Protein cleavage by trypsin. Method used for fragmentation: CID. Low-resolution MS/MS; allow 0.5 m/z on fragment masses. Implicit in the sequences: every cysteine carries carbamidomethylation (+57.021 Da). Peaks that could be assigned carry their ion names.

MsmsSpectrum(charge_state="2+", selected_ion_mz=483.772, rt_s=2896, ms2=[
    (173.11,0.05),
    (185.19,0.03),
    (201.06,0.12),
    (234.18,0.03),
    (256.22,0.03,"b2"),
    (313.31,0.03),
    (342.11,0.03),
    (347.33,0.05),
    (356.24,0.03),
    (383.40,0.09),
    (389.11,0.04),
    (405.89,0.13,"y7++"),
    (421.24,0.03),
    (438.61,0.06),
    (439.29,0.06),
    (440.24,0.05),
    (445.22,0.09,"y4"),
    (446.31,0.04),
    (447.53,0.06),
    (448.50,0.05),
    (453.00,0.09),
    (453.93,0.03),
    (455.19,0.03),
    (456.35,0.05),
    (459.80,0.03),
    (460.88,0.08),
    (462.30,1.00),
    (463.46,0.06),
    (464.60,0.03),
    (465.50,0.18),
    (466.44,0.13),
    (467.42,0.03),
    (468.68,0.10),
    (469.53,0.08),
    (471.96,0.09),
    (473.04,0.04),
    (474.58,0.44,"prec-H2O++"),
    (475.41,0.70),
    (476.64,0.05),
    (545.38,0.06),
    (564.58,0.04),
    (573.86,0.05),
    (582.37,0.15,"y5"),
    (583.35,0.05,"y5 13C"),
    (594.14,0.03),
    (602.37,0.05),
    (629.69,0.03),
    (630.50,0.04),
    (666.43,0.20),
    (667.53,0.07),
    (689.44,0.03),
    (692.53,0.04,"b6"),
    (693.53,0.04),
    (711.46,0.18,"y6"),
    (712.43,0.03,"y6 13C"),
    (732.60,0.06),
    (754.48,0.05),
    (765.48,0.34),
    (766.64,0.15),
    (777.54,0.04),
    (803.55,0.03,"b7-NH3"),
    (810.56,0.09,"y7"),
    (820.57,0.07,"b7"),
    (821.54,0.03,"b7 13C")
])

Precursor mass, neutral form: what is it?
The expression (m/z − 1.00728) × 2 evaluates to 965.529 Da.

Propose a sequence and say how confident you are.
{"(+43.01)-LVEHGLQK": "85%"}

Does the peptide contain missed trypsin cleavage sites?
None were missed.